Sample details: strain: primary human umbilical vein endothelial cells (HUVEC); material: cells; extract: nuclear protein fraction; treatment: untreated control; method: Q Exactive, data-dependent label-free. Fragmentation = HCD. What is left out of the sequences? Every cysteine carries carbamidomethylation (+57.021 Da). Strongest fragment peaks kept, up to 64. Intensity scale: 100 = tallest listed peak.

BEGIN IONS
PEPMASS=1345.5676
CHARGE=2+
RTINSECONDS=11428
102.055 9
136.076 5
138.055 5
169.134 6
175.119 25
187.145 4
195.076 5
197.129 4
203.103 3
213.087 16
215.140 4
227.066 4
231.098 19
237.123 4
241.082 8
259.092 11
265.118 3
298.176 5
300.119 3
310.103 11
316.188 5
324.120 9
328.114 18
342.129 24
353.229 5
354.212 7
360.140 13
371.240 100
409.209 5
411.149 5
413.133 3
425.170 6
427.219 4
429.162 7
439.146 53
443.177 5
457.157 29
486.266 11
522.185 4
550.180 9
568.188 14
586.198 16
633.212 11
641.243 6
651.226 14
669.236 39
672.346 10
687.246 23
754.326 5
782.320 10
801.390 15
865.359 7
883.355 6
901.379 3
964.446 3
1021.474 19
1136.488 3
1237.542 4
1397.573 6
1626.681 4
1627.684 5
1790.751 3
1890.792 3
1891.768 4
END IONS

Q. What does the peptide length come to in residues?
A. It contains 22 residues.

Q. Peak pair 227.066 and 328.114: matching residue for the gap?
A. Here the gap is 101.048, a match for threonine (T) with its residue mass of 101.048.

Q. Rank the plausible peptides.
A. [Gln->pyro-Glu]-QDTEETITYTQCTDGYEWDPVR (confidence 0.99)

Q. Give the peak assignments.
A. 371.240 (y3), 439.146 (b4-H2O), 669.236 (b6-H2O), 457.157 (b4), 175.119 (y1), 342.129 (internal TEE-H2O), 687.246 (b6), 231.098 (internal TE), 1021.474 (y8), 328.114 (b3), 213.087 (internal DP), 586.198 (b5), 801.390 (y6), 568.188 (b5-H2O), 360.140 (internal TEE), 486.266 (y4), 259.092 (internal EE), 310.103 (b3-H2O), 672.346 (y5), 782.320 (b7-H2O), 102.055 (imm E), 241.082 (internal EE-H2O), 354.212 (y3-NH3), 429.162 (a4), 169.134 (internal PV-CO), 1397.573 (y11), 1627.684 (y13 M+1), 353.229 (y3-H2O), 316.188 (internal TIT), 298.176 (internal TIT-H2O), 136.076 (imm Y), 215.140 (internal TI), 197.129 (internal PV), 1626.681 (y13), 1237.542 (y10), 187.145 (internal TI-CO), 237.123 (internal TY-CO), 227.066 (b2), 901.379 (b8), 203.103 (internal TE-CO), 964.446 (y7), 265.118 (internal TY), 1890.792 (y15), 300.119 (a3)

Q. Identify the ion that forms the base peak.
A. Peak at m/z 371.240, assigned y3: the last 3 residues (PVR), charge 1+.